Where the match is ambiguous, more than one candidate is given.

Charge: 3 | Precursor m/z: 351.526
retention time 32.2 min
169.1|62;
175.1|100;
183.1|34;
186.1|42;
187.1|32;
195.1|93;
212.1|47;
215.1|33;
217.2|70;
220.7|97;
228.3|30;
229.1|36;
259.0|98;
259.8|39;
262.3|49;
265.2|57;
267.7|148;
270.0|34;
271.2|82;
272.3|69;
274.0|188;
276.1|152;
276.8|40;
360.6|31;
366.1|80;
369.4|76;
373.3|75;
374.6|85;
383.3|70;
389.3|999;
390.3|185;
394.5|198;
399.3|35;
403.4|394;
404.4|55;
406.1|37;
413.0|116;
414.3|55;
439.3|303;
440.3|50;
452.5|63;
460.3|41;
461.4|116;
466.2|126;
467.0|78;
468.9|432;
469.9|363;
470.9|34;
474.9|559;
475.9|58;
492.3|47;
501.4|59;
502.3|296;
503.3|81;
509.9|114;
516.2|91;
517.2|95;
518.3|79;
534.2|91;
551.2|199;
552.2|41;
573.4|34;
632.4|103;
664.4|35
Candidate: NNHGQITIR (0.99)
PTMs: none; Formula: C43H73N17O14; Calculated monoisotopic mass: 1051.5523 Da; Explained intensity: 32%; Bond coverage: 5 of 8; Protein match: Large ribosomal subunit protein uL2 (rplB, Q6MJ17); Location: 44-52; Species: Bdellovibrio bacteriovorus; Neutral mass: 1051.556 Da
Matched peaks: 175.1 = y(1), 195.1 = y(3)(2+), 229.1 = b(2), 271.2 = y(2)-NH3, 276.1 = b(5)(2+), 366.1 = b(3), 389.3 = y(3), 390.3 = y(3) M+1, 413.0 = y(7)(2+), 502.3 = y(4), 503.3 = y(4) M+1, 551.2 = b(5), 552.2 = b(5) M+1, 664.4 = b(6)

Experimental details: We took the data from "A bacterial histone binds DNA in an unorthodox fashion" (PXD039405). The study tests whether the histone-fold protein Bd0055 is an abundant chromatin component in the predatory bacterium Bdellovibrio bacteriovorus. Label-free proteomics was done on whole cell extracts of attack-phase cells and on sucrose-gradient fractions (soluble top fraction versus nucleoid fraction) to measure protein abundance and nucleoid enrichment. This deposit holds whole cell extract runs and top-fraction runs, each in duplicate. Proteolytic enzyme: trypsin. Fragmented using CID. Fragment masses are of low resolution, good to about 0.5 m/z.